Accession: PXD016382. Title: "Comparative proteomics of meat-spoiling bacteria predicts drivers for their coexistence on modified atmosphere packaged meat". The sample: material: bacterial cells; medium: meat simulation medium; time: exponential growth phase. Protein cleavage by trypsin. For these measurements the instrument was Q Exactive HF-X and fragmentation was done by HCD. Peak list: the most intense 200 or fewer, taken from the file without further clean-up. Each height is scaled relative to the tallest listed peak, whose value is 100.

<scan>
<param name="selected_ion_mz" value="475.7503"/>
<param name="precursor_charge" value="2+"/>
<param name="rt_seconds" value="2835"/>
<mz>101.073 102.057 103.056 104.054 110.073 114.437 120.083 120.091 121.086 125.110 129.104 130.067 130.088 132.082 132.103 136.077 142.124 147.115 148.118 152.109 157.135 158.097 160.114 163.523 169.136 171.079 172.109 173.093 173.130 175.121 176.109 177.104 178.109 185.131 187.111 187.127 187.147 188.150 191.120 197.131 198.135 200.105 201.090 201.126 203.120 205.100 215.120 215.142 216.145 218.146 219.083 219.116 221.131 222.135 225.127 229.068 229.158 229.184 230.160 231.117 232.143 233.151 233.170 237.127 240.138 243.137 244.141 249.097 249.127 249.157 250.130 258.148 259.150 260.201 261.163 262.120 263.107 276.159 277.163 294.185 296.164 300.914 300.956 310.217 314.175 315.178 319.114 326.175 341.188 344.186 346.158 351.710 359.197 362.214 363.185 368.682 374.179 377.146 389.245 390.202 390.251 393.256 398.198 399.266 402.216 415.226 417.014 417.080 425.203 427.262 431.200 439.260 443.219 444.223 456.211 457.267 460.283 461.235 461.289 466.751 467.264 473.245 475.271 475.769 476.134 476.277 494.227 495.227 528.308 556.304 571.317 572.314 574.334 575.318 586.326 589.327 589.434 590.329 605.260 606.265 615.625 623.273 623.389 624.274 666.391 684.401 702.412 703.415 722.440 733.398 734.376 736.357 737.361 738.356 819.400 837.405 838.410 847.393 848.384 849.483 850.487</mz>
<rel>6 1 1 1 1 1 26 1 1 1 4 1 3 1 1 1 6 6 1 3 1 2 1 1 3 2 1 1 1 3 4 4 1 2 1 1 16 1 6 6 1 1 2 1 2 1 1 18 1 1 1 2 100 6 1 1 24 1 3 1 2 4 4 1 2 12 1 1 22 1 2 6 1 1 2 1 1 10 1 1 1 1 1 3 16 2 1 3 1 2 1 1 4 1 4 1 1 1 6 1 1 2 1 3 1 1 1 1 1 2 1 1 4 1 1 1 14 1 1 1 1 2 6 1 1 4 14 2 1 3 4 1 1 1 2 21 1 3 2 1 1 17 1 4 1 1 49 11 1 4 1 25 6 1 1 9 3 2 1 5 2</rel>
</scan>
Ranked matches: {"LTLEMMGR": 0.99}
Mods: none; Molecular formula: C39H71N11O12S2; Calculated monoisotopic mass: 949.4725 Da; Bonds covered: 7 of 7; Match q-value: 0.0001
Marked peaks:
m/z 102.057: imm(E)
m/z 104.054: imm(M)
m/z 158.097: y1-NH3
m/z 175.121: y1
m/z 187.147: a2
m/z 188.150: a2 13C
m/z 197.131: b2-H2O
m/z 198.135: b2-H2O 13C
m/z 215.142: b2
m/z 216.145: b2 13C
m/z 232.143: y2
m/z 310.217: b3-H2O
m/z 326.175: internal TLE-H2O
m/z 344.186: internal TLE
m/z 346.158: y3-NH3
m/z 363.185: y3
m/z 368.682: y6^2
m/z 374.179: internal LEM
m/z 439.260: b4-H2O
m/z 457.267: b4
m/z 494.227: y4
m/z 495.227: y4 13C
m/z 605.260: y5-H2O
m/z 606.265: y5-H2O 13C
m/z 623.273: y5
m/z 624.274: y5 13C
m/z 736.357: y6
m/z 737.361: y6 13C
m/z 819.400: y7-H2O
m/z 837.405: y7
m/z 838.410: y7 13C
Likely interfering peptide: TFIEALEK/2 at m/z 475.77, with y1 147.115, b2 249.127, y2 276.159, b3 362.214, y3 389.245, y4 460.283, y5 589.327, y6 702.412, y7 849.483